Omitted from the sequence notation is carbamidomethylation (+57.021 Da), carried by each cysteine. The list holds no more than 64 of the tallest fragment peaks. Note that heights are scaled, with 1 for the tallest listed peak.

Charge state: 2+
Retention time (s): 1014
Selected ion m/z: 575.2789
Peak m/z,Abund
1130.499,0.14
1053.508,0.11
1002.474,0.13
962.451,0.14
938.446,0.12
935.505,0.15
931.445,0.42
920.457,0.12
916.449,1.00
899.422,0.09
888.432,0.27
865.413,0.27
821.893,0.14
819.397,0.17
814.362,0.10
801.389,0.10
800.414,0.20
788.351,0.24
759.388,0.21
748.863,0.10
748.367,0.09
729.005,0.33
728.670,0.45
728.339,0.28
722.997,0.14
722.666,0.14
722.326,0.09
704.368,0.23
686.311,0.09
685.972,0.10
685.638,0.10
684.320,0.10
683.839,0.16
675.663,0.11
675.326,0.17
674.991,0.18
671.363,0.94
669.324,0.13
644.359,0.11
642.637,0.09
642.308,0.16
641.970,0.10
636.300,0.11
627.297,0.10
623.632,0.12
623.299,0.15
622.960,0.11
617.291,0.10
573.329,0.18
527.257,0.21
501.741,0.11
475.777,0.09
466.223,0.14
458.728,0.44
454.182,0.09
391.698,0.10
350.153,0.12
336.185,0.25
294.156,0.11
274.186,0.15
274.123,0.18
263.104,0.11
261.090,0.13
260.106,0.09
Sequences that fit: {"FAMEPHYVR": 0.98}
Mods: none
Calculated monoisotopic mass: 1148.5437 Da
Precursor mass error: -0.4 ppm
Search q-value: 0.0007
Species: Myxococcus xanthus
Observed mass: 1148.543 Da
Peptide ends: one end was not made by the enzyme
Order not shown by the fragments: P5-Y7, V8-R9
Annotated peaks:
- y2, 274.186
- y5(2+), 336.185
- b3, 350.153
- y6-H2O(2+), 391.698
- y7(2+), 466.223
- y8(2+), 501.741
- y5, 671.363
- y6, 800.414
- y7, 931.445
- y8, 1002.474

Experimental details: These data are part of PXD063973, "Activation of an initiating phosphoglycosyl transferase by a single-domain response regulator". The sample originates from Myxococcus xanthus DK 1622. Proteins were subjected to digestion with trypsin. Instrument: Orbitrap Exploris 480; fragmentation: HCD.